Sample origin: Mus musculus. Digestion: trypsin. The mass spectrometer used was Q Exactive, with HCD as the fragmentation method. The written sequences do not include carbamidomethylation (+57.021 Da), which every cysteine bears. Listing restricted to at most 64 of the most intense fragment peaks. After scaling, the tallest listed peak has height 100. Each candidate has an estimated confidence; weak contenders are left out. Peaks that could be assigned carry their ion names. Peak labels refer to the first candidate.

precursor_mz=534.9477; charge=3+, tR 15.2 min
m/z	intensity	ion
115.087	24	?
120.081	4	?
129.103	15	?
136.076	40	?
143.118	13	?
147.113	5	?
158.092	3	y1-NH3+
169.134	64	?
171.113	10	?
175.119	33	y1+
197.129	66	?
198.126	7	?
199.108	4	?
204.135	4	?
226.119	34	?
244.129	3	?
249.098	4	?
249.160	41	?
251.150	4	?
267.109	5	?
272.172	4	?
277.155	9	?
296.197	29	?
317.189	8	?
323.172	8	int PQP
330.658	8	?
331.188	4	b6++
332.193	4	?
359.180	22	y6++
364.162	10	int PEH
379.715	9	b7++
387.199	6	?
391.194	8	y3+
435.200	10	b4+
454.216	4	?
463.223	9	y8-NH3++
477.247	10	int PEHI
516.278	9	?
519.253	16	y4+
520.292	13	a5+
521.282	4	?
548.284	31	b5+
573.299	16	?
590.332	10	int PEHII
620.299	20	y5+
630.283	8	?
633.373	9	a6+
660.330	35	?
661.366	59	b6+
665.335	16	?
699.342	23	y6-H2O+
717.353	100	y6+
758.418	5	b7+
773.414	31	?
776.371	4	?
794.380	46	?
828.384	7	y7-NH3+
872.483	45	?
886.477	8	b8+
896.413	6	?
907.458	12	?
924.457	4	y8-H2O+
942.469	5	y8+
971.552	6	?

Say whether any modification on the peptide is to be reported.
No modifications to list.

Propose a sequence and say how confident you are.
APEHIIPQPTQTDR
Probability correct: 0.99

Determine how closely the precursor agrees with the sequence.
With a calculated m/z of 534.9460, the error comes to +3.2 ppm.

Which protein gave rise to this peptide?
Microtubule-associated protein 1A (Map1a, Q9QYR6), residues 1486 to 1499.